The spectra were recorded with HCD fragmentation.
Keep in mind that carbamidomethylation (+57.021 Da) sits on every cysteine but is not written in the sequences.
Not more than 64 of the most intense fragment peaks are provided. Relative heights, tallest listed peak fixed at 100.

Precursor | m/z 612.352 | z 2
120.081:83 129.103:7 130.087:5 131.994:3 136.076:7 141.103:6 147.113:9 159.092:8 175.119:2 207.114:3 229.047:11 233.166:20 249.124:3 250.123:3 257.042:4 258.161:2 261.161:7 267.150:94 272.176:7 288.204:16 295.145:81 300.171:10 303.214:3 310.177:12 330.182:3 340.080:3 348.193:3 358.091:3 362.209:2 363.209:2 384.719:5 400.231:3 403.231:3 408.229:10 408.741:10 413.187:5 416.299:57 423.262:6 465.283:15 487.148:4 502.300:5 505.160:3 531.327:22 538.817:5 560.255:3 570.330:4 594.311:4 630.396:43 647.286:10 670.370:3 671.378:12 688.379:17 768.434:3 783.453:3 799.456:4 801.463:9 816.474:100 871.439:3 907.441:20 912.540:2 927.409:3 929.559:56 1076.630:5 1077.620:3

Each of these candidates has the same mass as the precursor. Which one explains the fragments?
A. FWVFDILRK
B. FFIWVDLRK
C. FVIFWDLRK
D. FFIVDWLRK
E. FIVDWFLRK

Candidate B. Matching the b and y ions to the spectrum gives 5 for A, 14 for B, 6 for C, 11 for D and 6 for E.

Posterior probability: 0.99
Peak identities: [(120.081, "imm(F)"), (129.103, "y(1)-H2O"), (130.087, "y(1)-NH3"), (147.113, "y(1)"), (159.092, "imm(W)"), (233.166, "internal-FI-CO"), (261.161, "internal-FI"), (267.150, "a(2)"), (272.176, "internal-IW-CO"), (295.145, "b(2)"), (300.171, "internal-IW"), (303.214, "y(2)"), (400.231, "y(6)-NH3 2+"), (408.229, "b(3)"), (408.741, "y(6) 2+"), (416.299, "y(3)"), (465.283, "y(7) 2+"), (531.327, "y(4)"), (538.817, "y(8) 2+"), (594.311, "b(4)"), (630.396, "y(5)"), (799.456, "y(6)-NH3"), (816.474, "y(6)"), (912.540, "y(7)-NH3"), (929.559, "y(7)"), (1076.630, "y(8)")]